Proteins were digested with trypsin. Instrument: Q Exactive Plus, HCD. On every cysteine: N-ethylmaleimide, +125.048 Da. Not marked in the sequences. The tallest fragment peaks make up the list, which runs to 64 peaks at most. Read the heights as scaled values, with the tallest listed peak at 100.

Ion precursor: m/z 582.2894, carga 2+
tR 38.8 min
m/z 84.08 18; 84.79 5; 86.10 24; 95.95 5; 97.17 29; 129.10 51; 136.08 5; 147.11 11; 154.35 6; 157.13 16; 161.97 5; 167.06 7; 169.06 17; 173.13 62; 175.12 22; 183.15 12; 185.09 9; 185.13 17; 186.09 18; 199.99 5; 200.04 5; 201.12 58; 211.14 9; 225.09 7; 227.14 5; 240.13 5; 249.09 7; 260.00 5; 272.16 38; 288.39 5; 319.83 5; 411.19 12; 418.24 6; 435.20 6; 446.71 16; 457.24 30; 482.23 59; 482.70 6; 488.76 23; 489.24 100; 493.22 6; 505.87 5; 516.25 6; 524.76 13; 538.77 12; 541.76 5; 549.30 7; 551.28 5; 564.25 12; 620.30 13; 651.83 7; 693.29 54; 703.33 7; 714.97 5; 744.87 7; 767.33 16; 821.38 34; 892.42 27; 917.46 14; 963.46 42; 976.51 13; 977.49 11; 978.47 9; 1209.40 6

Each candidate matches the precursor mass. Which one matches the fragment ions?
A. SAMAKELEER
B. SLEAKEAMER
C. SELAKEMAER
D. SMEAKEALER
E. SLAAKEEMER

SLAAKEEMER, listed as E. Matched ions (b and y): 2 for A, 6 for B, 2 for C, 2 for D and 13 for E.

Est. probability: 0.99
Annotated peaks: {"imm K-17": 84.08, "imm L/I": 86.10, "int(LA-28)": 157.13, "a2": 173.13, "y1": 175.12, "int(LA)": 185.13, "b2": 201.12, "b3": 272.16, "y6^2": 411.19, "y3": 435.20, "y7^2": 446.71, "y8^2": 482.23, "y9^2": 538.77, "y4": 564.25, "y5": 693.29, "y6": 821.38, "y7": 892.42, "y8": 963.46}